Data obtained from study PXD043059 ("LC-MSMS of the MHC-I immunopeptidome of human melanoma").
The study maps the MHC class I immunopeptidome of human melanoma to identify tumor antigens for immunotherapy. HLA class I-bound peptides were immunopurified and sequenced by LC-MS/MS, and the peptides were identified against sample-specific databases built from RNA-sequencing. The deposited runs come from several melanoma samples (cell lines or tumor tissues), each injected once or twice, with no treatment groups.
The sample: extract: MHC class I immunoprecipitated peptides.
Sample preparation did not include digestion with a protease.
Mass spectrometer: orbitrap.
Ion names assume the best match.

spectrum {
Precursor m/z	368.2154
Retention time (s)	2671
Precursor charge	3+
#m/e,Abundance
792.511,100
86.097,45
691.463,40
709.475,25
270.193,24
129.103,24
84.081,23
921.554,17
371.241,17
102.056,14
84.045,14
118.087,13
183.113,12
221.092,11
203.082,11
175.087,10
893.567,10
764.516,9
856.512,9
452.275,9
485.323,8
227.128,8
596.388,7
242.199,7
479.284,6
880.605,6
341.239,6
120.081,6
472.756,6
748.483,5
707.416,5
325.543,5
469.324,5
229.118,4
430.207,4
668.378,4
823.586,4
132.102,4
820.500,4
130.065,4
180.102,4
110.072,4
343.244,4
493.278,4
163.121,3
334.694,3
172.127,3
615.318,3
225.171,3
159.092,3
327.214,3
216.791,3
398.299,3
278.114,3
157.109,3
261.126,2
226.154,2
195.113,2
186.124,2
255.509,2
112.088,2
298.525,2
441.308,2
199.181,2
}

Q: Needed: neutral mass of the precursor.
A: Neutral mass: 1101.624 Da; formula: (m/z − 1.00728) × 3.

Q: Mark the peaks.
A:
ion	m/z
y1+ +V	118.087
b2+ +RL	270.193
b3+ +T	371.241
b3++	186.124
b5+ +PK	596.388
b6+ +L	709.475
b7+ +M[+15.9949]	856.512
b8++ +E	493.278
y2-H2O+	229.118
b6-H2O+	691.463
b7-CH4SO+	792.511
b8-CH4SO+	921.554
a2+	242.199
a3+	343.244
internal-PKLM[+15.9949]E	615.318
immonium E-H2O	84.045
immonium K-NH3	84.081
immonium L/I	86.097
immonium E	102.056
immonium R-NH3	112.088

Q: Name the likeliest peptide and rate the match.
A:
1) RLTPKLM[+15.9949]EV [very strong, 99%]

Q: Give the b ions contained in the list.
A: b2, b3, b5, b6, b7 and b8.

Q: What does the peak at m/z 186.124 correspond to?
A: The peak at m/z 186.124 is b3++: the first 3 residues (RLT), charge 2+.

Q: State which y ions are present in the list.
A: y1.

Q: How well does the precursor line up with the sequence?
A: m/z calculated: 368.2145. Resulting error: +2.5 ppm.